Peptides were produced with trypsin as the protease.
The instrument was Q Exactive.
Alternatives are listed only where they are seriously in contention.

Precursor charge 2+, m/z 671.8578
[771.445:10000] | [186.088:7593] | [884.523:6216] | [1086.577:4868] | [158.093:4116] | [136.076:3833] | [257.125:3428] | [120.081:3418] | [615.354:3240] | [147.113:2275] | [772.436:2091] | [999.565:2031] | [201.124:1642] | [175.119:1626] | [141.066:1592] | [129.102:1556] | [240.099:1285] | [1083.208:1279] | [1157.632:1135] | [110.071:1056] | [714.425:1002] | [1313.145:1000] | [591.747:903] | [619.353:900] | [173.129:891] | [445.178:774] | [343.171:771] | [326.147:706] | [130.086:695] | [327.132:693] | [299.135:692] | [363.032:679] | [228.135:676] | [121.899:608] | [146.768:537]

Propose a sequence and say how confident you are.
NAASDIGVAALNAR [0.99]

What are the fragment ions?
771.445 -> y8, 186.088 -> b2, 884.523 -> y9, 1086.577 -> y11, 158.093 -> a2, 257.125 -> b3, 615.354 -> y6, 999.565 -> y10, 175.119 -> y1, 240.099 -> b3-NH3, 1157.632 -> y12, 714.425 -> y7, 343.171 -> y3-NH3, 326.147 -> b4-H2O, 327.132 -> b4-NH3, 228.135 -> LN internal

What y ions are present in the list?
y1, y6, y7, y8, y9, y10, y11 and y12.

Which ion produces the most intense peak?
Identity of m/z 771.445: y8 - the last 8 residues (GVAALNAR), charge 1+.